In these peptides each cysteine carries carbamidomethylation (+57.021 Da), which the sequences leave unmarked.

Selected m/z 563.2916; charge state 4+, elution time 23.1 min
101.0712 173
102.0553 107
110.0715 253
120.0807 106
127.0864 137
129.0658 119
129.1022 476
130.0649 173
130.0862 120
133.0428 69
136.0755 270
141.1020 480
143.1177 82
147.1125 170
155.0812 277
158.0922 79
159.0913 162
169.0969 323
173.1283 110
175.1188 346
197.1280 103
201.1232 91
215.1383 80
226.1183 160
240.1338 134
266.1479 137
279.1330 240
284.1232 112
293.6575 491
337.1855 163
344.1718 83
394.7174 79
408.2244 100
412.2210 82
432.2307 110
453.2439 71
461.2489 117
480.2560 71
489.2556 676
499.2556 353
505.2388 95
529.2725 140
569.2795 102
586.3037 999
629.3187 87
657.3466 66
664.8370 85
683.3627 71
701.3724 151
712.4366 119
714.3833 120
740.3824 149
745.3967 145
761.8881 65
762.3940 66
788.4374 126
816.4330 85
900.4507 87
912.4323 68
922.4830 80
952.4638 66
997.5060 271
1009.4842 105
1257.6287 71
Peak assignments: [(175.1188, "y1 +R"), (432.2307, "y3 +AW"), (489.2556, "y4 +G"), (586.3037, "y5 +P"), (293.6575, "y5^2"), (657.3466, "y6 +A"), (922.4830, "y9 +PPA"), (701.3724, "y13^2"), (169.0969, "b2 +AP"), (266.1479, "b3 +P"), (337.1855, "b4 +A"), (408.2244, "b5 +A"), (664.8370, "b13^2"), (761.8881, "b15^2 +PP"), (158.0922, "y1-NH3"), (344.1718, "y2-NH3"), (569.2795, "y5-NH3"), (141.1020, "a2"), (127.0864, "internal PG-CO"), (129.0658, "internal AG"), (155.0812, "internal PG"), (226.1183, "internal QP"), (240.1338, "internal PAA"), (480.2560, "internal PPRE"), (101.0712, "imm(Q)"), (102.0553, "imm(E)"), (159.0913, "imm(W)"), (762.3940, "b15^2 iso1")]
Hits:
  APPAAGQQQPPREPPAAPGAWR 99%
Modified residues: none; Mass error: -3.6 ppm; Share of listed intensity explained: 55%; Backbone bonds with an ion: 12 of 21; Protein's organism: Homo sapiens

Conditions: Derived from Homo sapiens. The sample: strain: normal human dermal fibroblasts (primary); material: cell culture supernatant (secreted proteins); treatment: untreated control; method: label-free DDA, Q Exactive. MS/MS fragmentation: HCD.